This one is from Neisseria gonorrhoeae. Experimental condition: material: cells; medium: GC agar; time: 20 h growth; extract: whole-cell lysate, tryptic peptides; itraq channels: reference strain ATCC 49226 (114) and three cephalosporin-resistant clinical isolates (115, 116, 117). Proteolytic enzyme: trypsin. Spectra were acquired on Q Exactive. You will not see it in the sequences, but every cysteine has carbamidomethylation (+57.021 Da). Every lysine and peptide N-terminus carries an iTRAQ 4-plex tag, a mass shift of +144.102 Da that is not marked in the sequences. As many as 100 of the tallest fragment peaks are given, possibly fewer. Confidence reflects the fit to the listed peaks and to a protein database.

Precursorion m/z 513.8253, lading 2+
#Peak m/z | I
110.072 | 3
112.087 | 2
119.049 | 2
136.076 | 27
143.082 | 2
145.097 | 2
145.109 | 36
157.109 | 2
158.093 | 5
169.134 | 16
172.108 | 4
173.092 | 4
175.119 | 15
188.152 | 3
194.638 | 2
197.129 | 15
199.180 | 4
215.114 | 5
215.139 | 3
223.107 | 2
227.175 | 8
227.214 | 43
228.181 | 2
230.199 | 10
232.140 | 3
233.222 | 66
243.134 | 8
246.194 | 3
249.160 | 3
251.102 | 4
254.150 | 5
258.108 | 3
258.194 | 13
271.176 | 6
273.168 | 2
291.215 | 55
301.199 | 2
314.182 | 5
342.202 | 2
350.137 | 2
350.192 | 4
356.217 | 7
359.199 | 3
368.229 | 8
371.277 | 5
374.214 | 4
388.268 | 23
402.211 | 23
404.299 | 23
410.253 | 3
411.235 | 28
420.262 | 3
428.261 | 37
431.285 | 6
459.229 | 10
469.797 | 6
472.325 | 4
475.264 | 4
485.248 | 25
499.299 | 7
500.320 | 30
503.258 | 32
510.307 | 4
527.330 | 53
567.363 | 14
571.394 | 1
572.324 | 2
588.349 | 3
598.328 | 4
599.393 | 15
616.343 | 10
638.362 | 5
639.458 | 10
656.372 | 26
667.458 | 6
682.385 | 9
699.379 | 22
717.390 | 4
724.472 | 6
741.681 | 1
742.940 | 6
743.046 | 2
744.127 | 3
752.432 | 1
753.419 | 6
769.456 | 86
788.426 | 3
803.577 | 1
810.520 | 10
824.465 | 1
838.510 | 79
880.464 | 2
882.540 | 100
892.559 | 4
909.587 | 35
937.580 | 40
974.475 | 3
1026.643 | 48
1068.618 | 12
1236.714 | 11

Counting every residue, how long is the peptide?
8 amino acid residues.

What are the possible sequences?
{"ILEVPVGR": "99%"}

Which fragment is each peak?
- 112.087: R-NH3 immonium
- 145.109: intact tag
- 157.109: y1-H2O
- 158.093: y1-NH3
- 175.119: y1
- 215.114: y2-NH3
- 230.199: a1
- 232.140: y2
- 254.150: int. PVG
- 258.194: b1
- 314.182: y3-NH3
- 342.202: int. LEV
- 371.277: b2
- 410.253: y4-H2O
- 411.235: y4-NH3
- 428.261: y4
- 472.325: a3
- 500.320: b3
- 510.307: y5-NH3
- 527.330: y5
- 571.394: a4
- 599.393: b4
- 638.362: y6-H2O
- 656.372: y6
- 752.432: y7-NH3
- 769.456: y7
- 1026.643: prec
Probable co-eluting peptide: AGETITAADYIK [z=3] - b2 273.168, y1 291.215, b3 402.211, y2 404.299, b4 503.258, y3 567.363, b5 616.343, y4 682.385, b6 717.390, b7 788.426, y6 824.465